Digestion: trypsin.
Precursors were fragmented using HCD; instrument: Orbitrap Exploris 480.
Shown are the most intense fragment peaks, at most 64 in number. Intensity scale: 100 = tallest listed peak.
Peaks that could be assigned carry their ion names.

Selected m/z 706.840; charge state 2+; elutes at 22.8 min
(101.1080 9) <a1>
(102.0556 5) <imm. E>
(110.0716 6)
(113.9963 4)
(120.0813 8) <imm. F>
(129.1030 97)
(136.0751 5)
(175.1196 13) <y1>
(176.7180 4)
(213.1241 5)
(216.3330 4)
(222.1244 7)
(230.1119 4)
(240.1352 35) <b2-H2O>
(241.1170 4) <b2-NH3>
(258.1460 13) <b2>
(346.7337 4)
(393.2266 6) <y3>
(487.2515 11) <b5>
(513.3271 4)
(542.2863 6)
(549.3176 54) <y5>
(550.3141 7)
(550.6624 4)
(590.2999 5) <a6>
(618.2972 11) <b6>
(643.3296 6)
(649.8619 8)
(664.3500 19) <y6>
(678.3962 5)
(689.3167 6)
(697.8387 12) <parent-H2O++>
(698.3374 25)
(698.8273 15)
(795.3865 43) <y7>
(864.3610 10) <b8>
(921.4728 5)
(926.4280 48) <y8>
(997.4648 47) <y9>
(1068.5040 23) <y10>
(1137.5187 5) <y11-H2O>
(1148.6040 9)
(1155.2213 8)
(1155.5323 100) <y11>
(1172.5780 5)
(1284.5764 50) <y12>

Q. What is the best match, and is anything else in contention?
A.
1. KESAAMMDGVFAR - 0.99

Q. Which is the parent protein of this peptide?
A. Xaa-Pro aminopeptidase (SAMN02745219_00185, A0A1M6ALP3, Desulfofundulus thermosubterraneus), residues 146 to 158.